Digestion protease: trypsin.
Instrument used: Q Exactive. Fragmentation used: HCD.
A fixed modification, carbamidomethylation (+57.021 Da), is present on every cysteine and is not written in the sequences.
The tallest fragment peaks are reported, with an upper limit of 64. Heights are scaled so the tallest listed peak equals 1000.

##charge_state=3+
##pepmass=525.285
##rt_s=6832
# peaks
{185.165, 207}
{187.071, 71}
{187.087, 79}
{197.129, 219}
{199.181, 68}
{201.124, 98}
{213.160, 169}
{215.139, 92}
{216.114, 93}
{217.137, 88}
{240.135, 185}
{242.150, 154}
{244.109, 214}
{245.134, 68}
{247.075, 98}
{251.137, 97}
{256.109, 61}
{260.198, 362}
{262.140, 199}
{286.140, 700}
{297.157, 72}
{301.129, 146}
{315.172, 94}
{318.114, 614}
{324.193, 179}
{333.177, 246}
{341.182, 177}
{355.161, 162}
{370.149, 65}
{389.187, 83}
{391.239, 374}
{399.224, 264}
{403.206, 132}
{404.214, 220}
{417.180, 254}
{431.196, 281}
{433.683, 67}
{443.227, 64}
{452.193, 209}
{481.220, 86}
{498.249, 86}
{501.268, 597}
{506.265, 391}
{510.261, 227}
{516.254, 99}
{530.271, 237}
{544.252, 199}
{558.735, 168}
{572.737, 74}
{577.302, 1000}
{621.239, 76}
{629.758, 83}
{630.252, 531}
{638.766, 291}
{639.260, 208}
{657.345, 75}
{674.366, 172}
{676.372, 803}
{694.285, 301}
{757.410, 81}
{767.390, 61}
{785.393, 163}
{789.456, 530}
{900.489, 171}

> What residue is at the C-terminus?
It is lysine (K).

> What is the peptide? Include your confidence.
1. VGWGGSLQLVADMIK - secure, 99%

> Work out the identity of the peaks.
260.198 = y2 | 286.140 = internal VAD | 301.129 = internal GWG | 318.114 = internal ADM | 391.239 = y3 | 399.224 = internal LVAD | 417.180 = internal VADM | 431.196 = internal ADMI | 506.265 = y4 | 544.252 = b6 | 577.302 = y5 | 676.372 = y6 | 767.390 = b8-H2O | 785.393 = b8 | 789.456 = y7 | 900.489 = y8-NH3